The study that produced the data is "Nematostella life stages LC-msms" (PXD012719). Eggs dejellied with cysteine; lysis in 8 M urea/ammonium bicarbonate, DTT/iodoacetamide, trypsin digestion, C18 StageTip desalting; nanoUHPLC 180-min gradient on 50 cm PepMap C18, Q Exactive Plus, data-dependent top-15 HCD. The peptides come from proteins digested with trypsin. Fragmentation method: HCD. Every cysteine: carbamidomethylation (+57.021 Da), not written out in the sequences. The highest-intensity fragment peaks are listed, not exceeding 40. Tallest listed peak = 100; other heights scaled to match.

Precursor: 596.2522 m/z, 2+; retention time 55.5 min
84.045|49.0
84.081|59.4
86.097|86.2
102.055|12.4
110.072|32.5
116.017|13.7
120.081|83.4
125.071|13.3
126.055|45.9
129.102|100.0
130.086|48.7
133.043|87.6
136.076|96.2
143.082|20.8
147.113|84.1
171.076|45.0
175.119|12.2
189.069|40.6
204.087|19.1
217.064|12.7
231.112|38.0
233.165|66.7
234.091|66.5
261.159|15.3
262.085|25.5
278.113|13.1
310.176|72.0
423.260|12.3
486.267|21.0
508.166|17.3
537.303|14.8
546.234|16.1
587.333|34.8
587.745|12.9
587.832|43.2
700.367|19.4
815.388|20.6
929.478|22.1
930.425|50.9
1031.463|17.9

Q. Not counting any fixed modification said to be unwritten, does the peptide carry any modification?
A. No.

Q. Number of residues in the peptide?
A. The peptide is 9 residues long.

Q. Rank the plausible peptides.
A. CTDDYNIYK
Probability correct: 99%

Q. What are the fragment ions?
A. y1-H2O+ (129.10), Imm-Y (136.08), a1+ (133.04), Imm-L/I (86.10), y1+ (147.11), y2+ (310.18), a2+ (234.09), Imm-K-NH3 (84.08), y7+ (930.43), y1-NH3+ (130.09), b2+ (262.09), y6+ (815.39), y5+ (700.37), y8+ (1031.46), internal DDYN (508.17), y4+ (537.30), internal YN (278.11), precursor-NH3++ (587.75), y3+ (423.26)

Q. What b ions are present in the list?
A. b2.

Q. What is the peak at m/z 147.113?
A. The ion at m/z 147.113 is y1+, corresponding to the last residue (K), charge 1+.